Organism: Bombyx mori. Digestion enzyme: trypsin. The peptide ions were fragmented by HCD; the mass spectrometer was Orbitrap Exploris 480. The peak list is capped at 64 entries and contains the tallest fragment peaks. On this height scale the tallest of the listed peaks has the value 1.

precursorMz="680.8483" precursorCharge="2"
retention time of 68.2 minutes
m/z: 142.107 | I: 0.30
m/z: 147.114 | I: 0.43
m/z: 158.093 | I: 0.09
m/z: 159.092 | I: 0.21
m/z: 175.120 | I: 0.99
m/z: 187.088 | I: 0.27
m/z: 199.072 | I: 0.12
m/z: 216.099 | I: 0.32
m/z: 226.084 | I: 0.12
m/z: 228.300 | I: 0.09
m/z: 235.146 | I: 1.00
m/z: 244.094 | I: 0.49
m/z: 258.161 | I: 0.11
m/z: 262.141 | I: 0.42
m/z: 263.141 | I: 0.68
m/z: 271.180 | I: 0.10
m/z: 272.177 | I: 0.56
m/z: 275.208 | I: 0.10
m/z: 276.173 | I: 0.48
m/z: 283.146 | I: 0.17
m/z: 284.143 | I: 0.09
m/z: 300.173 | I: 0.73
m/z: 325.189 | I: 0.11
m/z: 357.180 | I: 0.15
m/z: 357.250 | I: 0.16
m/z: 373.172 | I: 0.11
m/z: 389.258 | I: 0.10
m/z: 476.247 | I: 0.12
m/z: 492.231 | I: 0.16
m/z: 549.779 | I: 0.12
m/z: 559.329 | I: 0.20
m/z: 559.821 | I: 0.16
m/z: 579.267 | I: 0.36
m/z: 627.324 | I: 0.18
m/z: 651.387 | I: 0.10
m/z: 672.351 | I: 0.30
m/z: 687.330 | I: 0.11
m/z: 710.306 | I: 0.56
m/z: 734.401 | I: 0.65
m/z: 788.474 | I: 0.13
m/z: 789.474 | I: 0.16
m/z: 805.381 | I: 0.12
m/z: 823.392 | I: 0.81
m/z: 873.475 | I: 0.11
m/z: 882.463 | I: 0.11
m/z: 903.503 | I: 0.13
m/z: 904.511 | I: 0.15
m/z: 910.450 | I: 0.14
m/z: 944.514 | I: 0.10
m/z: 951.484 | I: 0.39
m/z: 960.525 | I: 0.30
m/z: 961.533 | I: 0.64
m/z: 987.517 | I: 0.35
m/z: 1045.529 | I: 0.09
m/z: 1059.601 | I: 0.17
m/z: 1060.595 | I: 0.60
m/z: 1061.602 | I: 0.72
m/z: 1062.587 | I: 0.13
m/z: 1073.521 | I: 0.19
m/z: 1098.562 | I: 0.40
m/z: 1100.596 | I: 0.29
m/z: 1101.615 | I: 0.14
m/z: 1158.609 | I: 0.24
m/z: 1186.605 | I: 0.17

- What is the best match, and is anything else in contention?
  VYFKIMSTEDK
Posterior probability: 0.99

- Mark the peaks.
  y1 147.11
a2 235.15
y2 262.14
b2 263.14
y3-H2O 373.17
internal-FKI 389.26
y8 2+ 476.25
y4 492.23
y9 2+ 549.78
y5 579.27
b5 651.39
y6 710.31
y7-H2O 805.38
y7 823.39
y8 951.48
y9 1098.56

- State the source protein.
  Low molecular mass lipoprotein PBMHP-6 (P09334), residues 157 to 167 (other genes whose proteins hold it: 2).

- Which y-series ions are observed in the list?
  y1, y2, y4, y5, y6, y7, y8 and y9.

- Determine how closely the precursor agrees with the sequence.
  Theoretical m/z = 680.8445, thus error = +5.6 ppm.

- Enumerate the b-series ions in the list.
  b2 and b5.